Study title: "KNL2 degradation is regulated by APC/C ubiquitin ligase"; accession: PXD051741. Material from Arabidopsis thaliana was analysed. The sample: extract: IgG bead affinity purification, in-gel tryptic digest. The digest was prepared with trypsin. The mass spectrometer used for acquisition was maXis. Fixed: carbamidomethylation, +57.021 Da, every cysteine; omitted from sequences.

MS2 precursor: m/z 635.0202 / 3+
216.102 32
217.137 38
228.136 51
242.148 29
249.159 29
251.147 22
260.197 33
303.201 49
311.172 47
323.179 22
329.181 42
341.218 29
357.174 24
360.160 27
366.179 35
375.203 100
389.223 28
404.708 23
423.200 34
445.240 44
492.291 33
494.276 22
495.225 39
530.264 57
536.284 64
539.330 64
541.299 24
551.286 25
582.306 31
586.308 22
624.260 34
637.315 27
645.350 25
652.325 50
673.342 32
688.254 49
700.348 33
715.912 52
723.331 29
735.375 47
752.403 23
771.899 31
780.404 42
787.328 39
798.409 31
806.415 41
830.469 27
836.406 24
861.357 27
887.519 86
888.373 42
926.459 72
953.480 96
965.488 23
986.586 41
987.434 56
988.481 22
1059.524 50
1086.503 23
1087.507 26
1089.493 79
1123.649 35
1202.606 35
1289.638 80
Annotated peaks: 260.197 = y2, 887.519 = y8, 986.586 = y9, 1123.649 = y10, 715.912 = y13^2, 360.160 = b3, 780.404 = b7, 652.325 = b12^2, 217.137 = a2
Proposed peptides:
  MIDLHGLHVSEALQVLK: strong
PTMs: none
Chemical formula: C85H143N23O24S
Precursor mass error: -0.5 ppm
Intensity explained: 16%
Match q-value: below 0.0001
Order taken from the database: M1-D3, H5-L7, S10-A12, L13-V15, L16-K17